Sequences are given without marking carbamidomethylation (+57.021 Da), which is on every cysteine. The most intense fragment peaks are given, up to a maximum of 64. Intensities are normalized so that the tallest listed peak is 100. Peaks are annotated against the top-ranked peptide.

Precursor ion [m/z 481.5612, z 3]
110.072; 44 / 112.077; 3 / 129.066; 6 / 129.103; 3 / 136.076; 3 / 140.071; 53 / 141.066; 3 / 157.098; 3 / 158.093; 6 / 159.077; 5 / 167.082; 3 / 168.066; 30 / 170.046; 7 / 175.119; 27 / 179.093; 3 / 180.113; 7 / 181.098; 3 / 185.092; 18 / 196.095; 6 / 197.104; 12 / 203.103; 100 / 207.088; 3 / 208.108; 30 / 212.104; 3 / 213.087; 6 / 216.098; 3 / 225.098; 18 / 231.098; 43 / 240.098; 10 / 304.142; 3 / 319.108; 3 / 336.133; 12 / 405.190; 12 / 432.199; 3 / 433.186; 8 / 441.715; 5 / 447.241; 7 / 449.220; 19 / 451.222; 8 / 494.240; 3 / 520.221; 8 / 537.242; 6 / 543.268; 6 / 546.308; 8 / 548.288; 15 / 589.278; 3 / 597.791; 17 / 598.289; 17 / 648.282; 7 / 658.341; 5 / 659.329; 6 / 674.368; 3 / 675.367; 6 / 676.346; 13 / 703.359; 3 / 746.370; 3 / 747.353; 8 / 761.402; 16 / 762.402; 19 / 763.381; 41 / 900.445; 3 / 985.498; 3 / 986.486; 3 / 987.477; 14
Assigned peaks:
175.119,y(1) +R
676.346,y(5)
763.381,y(6) +S
900.445,y(7) +H
987.477,y(8) +S
494.240,y(8)++
231.098,b(2) +TE
158.093,y(1)-NH3
659.329,y(5)-NH3
441.715,y(7)-H2O++
597.791,y(10)-H2O++
598.289,y(10)-NH3++
213.087,b(2)-H2O
203.103,a(2)
157.098,int PS-CO
167.082,int PS-H2O
185.092,int PS
197.104,int SH-CO
207.088,int SH-H2O
225.098,int SH
110.072,immonium H
Possible identities:
1) TEQPSHSQ[+0.9840]VLCR - 98%
Molecular formula: C58H95N19O22S | Bonds covered: 6 of 11 | Source protein: Adhesion G-protein coupled receptor G5 (ADGRG5, Q8IZF4) | Residues the ladder does not order: T1-E2, Q3-P4, Q8-C11

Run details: Sample source (organism): Homo sapiens. The proteins underwent trypsin digestion. Fragmentation: HCD.